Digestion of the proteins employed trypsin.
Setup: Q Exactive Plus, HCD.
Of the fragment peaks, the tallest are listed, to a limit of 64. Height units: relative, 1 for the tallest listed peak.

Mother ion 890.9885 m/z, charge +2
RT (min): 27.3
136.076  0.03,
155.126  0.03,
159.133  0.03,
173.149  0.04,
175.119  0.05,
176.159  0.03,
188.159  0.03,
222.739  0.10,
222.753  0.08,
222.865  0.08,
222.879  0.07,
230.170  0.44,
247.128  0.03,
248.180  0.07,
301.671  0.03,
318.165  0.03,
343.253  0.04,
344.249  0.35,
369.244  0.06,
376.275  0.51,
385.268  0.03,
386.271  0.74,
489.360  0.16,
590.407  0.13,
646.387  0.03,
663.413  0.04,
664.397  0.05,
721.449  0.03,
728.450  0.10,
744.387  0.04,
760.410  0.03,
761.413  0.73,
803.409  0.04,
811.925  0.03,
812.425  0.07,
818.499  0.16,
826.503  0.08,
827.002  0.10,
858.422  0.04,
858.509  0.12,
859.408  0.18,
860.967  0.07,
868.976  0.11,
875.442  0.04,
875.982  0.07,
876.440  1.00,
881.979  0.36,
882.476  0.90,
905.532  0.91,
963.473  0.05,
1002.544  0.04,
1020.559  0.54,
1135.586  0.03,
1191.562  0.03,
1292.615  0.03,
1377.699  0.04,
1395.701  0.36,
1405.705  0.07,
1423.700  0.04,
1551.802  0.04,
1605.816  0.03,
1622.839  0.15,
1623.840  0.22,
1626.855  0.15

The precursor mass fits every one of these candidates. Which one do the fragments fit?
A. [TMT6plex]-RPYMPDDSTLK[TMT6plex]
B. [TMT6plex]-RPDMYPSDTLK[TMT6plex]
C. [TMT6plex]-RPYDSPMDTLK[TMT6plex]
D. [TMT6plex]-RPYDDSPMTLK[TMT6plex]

It's D: [TMT6plex]-RPYDDSPMTLK[TMT6plex]. Matched b and y ions stand at 10 for A, 8 for B, 12 for C and 17 for D.

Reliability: 99%
Assigned peaks: 876.440 (b5+), 905.532 (y6+), 882.476 (precursor-NH3++), 386.271 (b1+), 761.413 (b4+), 1020.559 (y7+), 376.275 (y1+), 230.170 (cleaved tag), 1395.701 (y10+), 881.979 (precursor-H2O++), 859.408 (b5-NH3+), 818.499 (y5+), 489.360 (y2+), 590.407 (y3+), 1405.705 (b10+), 963.473 (b6+), 1377.699 (y10-H2O+), 858.422 (b5-H2O+), 1002.544 (y7-H2O+), 744.387 (b4-NH3+), 1191.562 (b8+), 136.076 (imm. Y), 646.387 (b3+), 1135.586 (y8+), 721.449 (y4+), 1292.615 (b9+)